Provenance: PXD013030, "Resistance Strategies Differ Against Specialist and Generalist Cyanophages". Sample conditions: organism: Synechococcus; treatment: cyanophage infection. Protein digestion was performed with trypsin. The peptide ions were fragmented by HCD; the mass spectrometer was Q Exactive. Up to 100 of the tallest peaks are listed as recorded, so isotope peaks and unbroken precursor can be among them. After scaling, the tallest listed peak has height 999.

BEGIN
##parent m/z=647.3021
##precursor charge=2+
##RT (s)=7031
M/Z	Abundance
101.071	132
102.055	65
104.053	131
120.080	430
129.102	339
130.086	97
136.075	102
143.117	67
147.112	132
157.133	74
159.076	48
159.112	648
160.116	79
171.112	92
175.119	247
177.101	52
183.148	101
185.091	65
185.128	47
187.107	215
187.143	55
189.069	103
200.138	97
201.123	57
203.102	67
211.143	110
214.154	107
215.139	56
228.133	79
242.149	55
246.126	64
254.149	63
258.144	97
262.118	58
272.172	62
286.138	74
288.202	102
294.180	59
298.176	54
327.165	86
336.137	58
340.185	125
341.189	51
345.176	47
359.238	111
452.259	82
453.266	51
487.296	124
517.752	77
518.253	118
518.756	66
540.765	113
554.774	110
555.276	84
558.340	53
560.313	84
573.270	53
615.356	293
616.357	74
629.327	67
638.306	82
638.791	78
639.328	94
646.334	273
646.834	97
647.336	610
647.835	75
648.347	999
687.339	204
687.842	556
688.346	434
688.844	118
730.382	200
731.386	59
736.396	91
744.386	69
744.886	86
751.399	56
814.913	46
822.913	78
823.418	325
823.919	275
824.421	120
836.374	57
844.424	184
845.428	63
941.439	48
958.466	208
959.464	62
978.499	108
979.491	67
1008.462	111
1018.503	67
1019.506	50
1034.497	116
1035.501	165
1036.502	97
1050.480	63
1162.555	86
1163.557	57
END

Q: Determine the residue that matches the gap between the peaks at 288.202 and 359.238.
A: Gap: 71.036 | Match: alanine (A) | Residue mass: 71.037

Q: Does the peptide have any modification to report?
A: Modifications to report: none.

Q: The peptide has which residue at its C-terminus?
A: Arginine, symbol R.

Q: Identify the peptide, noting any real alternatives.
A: MGFNNDGAQALR
Reliability: very high, 99%

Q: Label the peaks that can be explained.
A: 101.071 immonium Q, 104.053 immonium M, 120.080 immonium F, 175.119 y(1), 189.069 b(2), 288.202 y(2), 336.137 b(3), 359.238 y(3), 487.296 y(4), 573.270 y(11)-NH3^2+, 615.356 y(6), 616.357 y(6) isotope, 638.791 p-NH3^2+, 730.382 y(7), 731.386 y(7) isotope, 844.424 y(8), 845.428 y(8) isotope, 941.439 y(9)-NH3, 958.466 y(9), 959.464 y(9) isotope, 1162.555 y(11), 1163.557 y(11) isotope